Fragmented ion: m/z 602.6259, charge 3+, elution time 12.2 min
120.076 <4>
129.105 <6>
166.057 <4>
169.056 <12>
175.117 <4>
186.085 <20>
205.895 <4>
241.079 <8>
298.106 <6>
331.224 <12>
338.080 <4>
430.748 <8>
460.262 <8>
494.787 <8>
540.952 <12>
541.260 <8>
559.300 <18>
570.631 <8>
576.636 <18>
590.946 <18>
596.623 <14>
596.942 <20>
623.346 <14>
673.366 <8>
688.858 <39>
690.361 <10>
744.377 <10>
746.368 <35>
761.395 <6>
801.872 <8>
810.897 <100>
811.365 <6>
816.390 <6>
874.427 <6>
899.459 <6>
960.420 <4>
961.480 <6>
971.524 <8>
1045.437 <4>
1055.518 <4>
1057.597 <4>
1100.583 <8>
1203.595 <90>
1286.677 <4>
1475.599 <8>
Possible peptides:
1. GQEDMKEQVAMVERR | 99%
Mods: none; Calculated mass: 1804.8560 Da; Precursor error: -0.1 ppm; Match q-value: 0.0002; Measured neutral mass: 1804.856 Da; Residues whose order the peaks leave open: G1-Q2, E7-Q8, M11-V12
Assigned peaks: y1 175.12; y2 331.22; y3 460.26; y5 690.36; y6 761.40; y7²⁺ 430.75; y9²⁺ 559.30; y10²⁺ 623.35; y11²⁺ 688.86; y12²⁺ 746.37; y13²⁺ 810.90; b2 186.09; b14²⁺ 816.39; y6-NH3 744.38; y8-NH3 971.52; b3-NH3 298.11; prec-H2O³⁺ 596.62; prec-NH3³⁺ 596.94

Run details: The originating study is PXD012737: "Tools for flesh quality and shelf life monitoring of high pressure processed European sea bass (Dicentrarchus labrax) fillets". The sample under study is from Dicentrarchus labrax. Experimental condition: run type: pooled QC. Cleavage enzyme: trypsin. These spectra were measured on TripleTOF 5600.